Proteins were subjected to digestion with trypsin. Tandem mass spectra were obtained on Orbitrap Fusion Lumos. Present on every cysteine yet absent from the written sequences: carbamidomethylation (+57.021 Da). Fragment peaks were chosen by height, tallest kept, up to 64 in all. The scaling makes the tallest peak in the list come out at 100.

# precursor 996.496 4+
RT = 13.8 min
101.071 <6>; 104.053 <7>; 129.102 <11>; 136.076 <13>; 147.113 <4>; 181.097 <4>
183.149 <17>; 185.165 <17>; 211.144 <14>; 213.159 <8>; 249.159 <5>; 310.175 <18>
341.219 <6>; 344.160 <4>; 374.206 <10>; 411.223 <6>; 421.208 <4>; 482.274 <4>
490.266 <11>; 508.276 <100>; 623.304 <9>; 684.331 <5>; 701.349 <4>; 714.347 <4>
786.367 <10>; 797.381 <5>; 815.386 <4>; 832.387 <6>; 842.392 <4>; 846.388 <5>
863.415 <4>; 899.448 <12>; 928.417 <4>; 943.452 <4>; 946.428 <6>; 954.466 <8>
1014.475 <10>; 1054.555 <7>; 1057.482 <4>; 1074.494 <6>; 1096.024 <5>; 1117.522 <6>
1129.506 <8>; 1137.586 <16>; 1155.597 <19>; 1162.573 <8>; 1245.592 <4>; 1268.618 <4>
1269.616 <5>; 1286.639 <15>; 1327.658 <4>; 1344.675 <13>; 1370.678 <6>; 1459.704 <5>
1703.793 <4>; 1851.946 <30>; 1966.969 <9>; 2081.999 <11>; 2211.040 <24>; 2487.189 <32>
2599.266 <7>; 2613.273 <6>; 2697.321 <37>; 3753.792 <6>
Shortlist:
1. VLQNGGDKLETMPLYLEDDIRPDIKDDIYDPTYK, probability 99%
Explained intensity: 81%
Cleavages seen: 22 of 33
Explained peaks:
101.071	immonium Q
104.053	immonium M
129.102	y1-H2O
136.076	immonium Y
147.113	y1
183.149	internal PL-CO
185.165	a2
211.144	internal PL
213.159	b2
310.175	y2
341.219	b3
374.206	internal PLY
411.223	y3
482.274	internal DIRP
490.266	y4-H2O
508.276	y4
623.304	y5
684.331	b7
786.367	y6
899.448	y7
943.452	y23³⁺
1014.475	y8
1054.555	b10
1129.506	y9
1137.586	b11-H2O
1155.597	b11
1162.573	y19²⁺
1268.618	b12-H2O
1269.616	b12-NH3
1286.639	b12
1370.678	y11
1851.946	y15
1966.969	y16
2081.999	y17
2211.040	y18
2487.189	y20
2613.273	b23
2697.321	y22
3753.792	y32-NH3